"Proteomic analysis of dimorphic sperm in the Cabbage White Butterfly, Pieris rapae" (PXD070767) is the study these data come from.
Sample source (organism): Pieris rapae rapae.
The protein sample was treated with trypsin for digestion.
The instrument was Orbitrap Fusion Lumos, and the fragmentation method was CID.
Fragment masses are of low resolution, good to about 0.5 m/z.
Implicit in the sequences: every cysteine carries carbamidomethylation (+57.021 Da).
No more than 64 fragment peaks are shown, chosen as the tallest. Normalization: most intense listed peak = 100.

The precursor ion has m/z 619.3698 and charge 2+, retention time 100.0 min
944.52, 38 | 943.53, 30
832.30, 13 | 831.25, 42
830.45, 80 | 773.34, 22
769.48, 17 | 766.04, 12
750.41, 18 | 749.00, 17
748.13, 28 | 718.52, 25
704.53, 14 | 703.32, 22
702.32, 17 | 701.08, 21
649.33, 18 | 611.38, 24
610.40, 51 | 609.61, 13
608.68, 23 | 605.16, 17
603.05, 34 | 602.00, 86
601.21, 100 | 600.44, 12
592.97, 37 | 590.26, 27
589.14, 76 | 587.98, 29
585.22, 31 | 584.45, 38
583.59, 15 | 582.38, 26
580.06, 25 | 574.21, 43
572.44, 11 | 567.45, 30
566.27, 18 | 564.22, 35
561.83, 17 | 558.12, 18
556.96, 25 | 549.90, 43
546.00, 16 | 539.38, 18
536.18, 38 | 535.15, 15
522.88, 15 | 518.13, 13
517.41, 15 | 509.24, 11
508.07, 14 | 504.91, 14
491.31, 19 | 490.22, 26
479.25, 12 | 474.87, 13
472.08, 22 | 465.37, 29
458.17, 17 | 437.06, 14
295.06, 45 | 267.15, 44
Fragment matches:
490.22  y4
589.14  y5 +V
773.34  y7 +AI
830.45  y8 +G
943.53  y9 +I
546.00  y10^2 +F
295.06  b2 +FF
536.18  b5 +IGA
649.33  b6 +I
944.52  b9 +VPV
518.13  b5-18
267.15  a2
610.40  prec-18^2
590.26  y5 13C
831.25  y8 13C
ID: FFIGAIVPVFK - 0.99
Mods: none
Monoisotopic mass: 1236.7271 Da
Precursor error: -1.6 ppm
Intensity explained: 32%
Bonds covered: 8 of 10